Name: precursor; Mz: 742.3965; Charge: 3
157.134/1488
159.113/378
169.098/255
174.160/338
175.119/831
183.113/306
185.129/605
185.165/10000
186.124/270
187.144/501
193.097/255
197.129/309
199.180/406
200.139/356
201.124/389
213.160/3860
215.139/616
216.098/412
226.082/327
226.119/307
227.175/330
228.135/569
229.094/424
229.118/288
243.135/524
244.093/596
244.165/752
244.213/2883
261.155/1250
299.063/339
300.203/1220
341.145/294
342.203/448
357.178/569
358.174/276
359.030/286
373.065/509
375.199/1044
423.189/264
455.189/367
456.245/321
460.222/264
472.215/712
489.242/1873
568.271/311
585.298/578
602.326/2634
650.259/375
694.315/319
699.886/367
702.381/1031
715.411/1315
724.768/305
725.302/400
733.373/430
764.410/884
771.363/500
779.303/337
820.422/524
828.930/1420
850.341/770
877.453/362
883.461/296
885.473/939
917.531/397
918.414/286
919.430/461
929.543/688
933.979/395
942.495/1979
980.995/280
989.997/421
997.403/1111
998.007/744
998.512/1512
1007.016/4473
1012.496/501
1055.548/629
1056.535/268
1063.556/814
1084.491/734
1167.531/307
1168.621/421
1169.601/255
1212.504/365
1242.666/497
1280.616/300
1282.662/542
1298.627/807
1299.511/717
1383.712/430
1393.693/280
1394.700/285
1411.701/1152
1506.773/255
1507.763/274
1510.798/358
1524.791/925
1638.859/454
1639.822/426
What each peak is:
- a2, 185.165
- int(TL-CO), 187.144
- int(TL-H2O), 197.129
- int(LI-CO), 199.180
- int(NL-CO), 200.139
- b2, 213.160
- int(TL), 215.139
- int(EN-CO), 216.098
- int(EN-H2O), 226.082
- int(LI), 227.175
- int(NL), 228.135
- int(NN), 229.094
- int(IE), 243.135
- int(EN), 244.093
- y2, 261.155
- b3, 342.203
- int(IEN), 357.178
- y3-NH3, 358.174
- y3, 375.199
- b4, 456.245
- y4-NH3, 472.215
- y4, 489.242
- y5-NH3, 585.298
- y5, 602.326
- y12(2+), 699.886
- y6, 715.411
- y13(2+), 764.410
- y14-NH3(2+), 820.422
- y14(2+), 828.930
- y15(2+), 885.473
- y8, 929.543
- y16-NH3(2+), 933.979
- y16(2+), 942.495
- y17-H2O(2+), 998.007
- y17-NH3(2+), 998.512
- y17(2+), 1007.016
- y18(2+), 1063.556
- y11, 1242.666
- y14-H2O, 1638.859
- y14-NH3, 1639.822
Proposed peptides:
* VIENLEERPTDTLILNNNK	very high
Modified residues: none | Elemental formula: C95H161N27O34 | Error: -1.0 ppm | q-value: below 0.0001 | Neutral mass: 2224.168 Da | Residues whose order the peaks leave open: P9-D11, T12-L13, N18-K19

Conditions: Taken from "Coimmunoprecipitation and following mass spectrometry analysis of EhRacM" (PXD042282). Sample from Entamoeba histolytica HM-1:IMSS. Experimental condition: strain: HM-1:IMSS; material: trophozoites; genotype: HA-EhRacM overexpression; treatment: DSP crosslinking; medium: BIS medium; extract: anti-HA co-immunoprecipitation eluate. The peptides come from proteins digested with trypsin. Spectra from Orbitrap Fusion Lumos.